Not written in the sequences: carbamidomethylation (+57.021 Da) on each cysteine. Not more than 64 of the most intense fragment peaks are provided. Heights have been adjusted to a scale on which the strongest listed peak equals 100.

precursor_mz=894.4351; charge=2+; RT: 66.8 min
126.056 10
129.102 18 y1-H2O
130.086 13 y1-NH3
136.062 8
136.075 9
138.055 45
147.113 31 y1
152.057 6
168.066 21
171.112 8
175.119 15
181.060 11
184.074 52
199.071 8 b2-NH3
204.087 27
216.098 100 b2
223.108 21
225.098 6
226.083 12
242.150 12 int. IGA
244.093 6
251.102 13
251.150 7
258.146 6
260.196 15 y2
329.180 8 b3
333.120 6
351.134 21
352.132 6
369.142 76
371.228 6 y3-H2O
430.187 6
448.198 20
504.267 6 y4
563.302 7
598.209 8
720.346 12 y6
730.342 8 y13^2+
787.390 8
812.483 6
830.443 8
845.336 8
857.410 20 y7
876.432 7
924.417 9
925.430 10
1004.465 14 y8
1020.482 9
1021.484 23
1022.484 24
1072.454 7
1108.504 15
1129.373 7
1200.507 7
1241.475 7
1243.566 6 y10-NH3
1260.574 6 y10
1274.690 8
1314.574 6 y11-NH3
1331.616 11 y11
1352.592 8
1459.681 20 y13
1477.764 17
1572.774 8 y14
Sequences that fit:
* SQIGAAQQFHTDDEIK 99%
Modifications: none; Chemical formula: C76H118N22O28; Share of listed intensity explained: 35%; Protein: Apoptosis-linked gene 2-interacting protein X 1 (alx-1, P34552); Precursor neutral mass: 1786.856 Da; Peptide ends: one end was not made by the enzyme

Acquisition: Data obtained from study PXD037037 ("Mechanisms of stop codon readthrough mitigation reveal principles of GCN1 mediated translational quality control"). Species in the dataset: Caenorhabditis elegans and Homo sapiens. Digest: trypsin. Instrument: Q Exactive HF; fragmentation: HCD.